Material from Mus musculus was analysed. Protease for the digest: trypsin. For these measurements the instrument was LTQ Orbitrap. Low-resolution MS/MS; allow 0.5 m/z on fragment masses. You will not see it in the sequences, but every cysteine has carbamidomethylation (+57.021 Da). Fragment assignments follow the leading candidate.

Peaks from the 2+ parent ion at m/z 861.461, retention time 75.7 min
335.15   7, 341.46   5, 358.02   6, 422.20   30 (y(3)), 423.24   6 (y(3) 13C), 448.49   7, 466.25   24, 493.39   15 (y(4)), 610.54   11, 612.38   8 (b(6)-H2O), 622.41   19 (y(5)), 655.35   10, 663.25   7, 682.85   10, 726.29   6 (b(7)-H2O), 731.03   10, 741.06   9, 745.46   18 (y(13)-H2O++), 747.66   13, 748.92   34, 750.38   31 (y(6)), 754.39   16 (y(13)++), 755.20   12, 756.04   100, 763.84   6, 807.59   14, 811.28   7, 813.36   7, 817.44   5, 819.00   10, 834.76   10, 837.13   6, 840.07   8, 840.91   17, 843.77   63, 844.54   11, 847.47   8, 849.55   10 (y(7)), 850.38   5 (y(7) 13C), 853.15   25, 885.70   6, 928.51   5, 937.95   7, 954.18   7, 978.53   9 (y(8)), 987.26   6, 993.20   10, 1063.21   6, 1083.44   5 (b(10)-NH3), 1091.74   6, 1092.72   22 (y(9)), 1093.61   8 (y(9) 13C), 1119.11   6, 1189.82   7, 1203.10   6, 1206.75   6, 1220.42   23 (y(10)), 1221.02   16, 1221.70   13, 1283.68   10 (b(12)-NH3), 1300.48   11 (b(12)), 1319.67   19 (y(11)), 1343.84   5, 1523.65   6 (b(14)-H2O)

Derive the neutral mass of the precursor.
Neutral mass = 2 × (m/z − 1.00728) = 1720.907 Da.

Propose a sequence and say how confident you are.
TLSTVQNEVQEALQR[Label:13C(6)]
Probability correct: 99%
Next best: none